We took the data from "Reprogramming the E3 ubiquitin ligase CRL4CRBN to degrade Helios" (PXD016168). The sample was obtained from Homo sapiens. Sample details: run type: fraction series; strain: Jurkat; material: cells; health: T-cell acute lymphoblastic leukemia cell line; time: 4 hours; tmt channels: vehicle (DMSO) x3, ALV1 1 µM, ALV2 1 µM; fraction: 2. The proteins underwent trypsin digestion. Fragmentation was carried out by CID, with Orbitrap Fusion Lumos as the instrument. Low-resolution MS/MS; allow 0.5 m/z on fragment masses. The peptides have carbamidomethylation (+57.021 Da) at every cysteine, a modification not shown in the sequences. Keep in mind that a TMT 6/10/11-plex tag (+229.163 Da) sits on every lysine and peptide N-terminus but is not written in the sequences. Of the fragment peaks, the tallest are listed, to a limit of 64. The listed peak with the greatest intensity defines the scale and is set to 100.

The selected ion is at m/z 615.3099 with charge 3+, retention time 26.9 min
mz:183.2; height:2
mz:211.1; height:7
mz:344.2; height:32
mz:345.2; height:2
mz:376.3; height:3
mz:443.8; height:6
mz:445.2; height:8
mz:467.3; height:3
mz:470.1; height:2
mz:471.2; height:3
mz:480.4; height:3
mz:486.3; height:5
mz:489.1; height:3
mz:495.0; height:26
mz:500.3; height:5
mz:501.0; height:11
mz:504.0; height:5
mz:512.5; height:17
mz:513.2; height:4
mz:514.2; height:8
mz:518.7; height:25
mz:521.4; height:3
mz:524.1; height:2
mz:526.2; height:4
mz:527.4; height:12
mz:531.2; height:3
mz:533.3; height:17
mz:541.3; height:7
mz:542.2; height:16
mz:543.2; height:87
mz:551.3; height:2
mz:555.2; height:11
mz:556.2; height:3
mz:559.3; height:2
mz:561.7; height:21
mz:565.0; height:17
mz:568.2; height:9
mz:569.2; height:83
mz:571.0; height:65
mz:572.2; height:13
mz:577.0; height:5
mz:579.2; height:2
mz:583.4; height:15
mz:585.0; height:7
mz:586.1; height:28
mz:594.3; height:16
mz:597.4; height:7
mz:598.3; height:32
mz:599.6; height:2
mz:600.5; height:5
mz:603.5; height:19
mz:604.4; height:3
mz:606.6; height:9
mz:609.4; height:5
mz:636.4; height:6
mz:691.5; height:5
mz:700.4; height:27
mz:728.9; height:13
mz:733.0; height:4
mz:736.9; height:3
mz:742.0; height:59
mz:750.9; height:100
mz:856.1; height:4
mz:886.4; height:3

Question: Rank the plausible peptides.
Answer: RGEQADHFTQTPLD - very high, 99%

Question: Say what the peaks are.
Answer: 750.9 b11²⁺, 571.0 b13³⁺, 742.0 b11-H2O²⁺, 344.2 y3, 586.1 b8²⁺, 700.4 b4 or b10²⁺, 533.3 b12³⁺, 512.5 b7²⁺, 555.2 y5-H2O or b3-NH3, 501.0 b11³⁺, 445.2 y4, 636.4 b9²⁺, 856.1 b13²⁺, 886.4 b6

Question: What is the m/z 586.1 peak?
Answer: For m/z 586.1, the assignment is b8²⁺: the first 8 residues (RGEQADHF), charge 2+.

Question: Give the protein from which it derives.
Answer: Alanyl-tRNA editing protein Aarsd1 (AARSD1, Q9BTE6), residues 75 to 88.

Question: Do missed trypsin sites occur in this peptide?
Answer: 1, C-terminal to R1.

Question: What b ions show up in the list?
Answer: b6, b7, b8, b9, b11, b12 and b13.